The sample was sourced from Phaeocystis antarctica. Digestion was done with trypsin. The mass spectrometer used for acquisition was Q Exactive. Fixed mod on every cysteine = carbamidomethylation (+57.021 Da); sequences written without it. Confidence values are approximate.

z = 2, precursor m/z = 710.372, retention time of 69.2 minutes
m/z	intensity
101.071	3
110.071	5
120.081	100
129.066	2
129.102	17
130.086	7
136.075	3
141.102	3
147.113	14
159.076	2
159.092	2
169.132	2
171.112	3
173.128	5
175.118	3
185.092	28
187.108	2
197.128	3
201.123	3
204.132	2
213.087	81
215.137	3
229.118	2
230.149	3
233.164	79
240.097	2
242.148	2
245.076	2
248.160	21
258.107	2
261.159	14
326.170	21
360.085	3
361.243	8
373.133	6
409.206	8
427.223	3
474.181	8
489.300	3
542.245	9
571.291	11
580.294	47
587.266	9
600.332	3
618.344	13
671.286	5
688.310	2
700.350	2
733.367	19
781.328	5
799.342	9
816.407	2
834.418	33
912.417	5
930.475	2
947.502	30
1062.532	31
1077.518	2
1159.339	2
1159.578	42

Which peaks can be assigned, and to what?
147.113 [y1 +K], 248.160 [y2 +T], 361.243 [y3 +I], 489.300 [y4 +Q], 618.344 [y5 +E], 733.367 [y6 +D], 834.418 [y7 +T], 947.502 [y8 +L], 1062.532 [y9 +D], 1159.578 [y10 +P], 580.294 [y10++], 261.159 [b2 +FL], 129.102 [y1-H2O], 130.086 [y1-NH3], 230.149 [y2-H2O], 600.332 [y5-H2O], 816.407 [y7-H2O], 930.475 [y8-NH3], 571.291 [y10-H2O++], 233.164 [a2], 185.092 [PD-CO internal], 197.128 [LT-H2O internal], 201.123 [DL-CO internal], 213.087 [PD internal], 215.137 [LT internal], 229.118 [DL internal], 240.097 [EQ-H2O internal], 242.148 [QI internal], 245.076 [DE internal], 258.107 [EQ internal], 326.170 [LPD internal], 373.133 [DEQ internal], 474.181 [TDEQ internal], 542.245 [PDLTD internal], 671.286 [PDLTDE internal], 101.071 [Imm-Q], 120.081 [Imm-F]

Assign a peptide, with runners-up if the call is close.
FLPDLTDEQITK
How sure: 99%